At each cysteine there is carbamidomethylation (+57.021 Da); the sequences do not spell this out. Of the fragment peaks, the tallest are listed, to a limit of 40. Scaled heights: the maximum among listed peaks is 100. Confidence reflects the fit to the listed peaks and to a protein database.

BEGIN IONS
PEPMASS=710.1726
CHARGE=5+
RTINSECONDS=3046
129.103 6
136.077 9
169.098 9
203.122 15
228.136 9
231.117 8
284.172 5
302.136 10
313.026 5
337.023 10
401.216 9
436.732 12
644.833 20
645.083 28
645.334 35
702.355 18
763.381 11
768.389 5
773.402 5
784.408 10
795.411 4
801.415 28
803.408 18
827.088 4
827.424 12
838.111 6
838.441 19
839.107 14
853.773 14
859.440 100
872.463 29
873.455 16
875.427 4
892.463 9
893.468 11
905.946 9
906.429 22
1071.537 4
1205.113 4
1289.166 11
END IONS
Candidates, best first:
1) MVSDVLGVAVPAGPLTTKPDYAGHQLQQIM(+15.99)EHK, probability 0.90
PTMs: oxidation on M30
Molecular formula: C156H252N42O48S2
Calculated monoisotopic mass: 3545.8011 Da
Mass error: +7.2 ppm
Explained intensity: 62%
Bond coverage: 12 of 32
Protein: Snurportin-1 (SNUPN, O95149)
Interpreted peaks: 859.440 (y23+++) | 645.334 (b6) | 872.463 (b9) | 801.415 (b8) | 702.355 (b7) | 803.408 (y21+++) | 873.455 (b26+++) | 203.122 (a2) | 827.424 (y22+++ 13C) | 302.136 (int. VSD) | 784.408 (y20+++) | 892.463 (y24+++) | 228.136 (int. GVA) | 169.098 (int. PA) | 136.077 (Y immonium) | 905.946 (y15++) | 231.117 (b2) | 129.103 (y1-H2O) | 284.172 (y2) | 827.088 (y22+++)

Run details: The origin of the sample is Homo sapiens. The peptide ions were fragmented by HCD.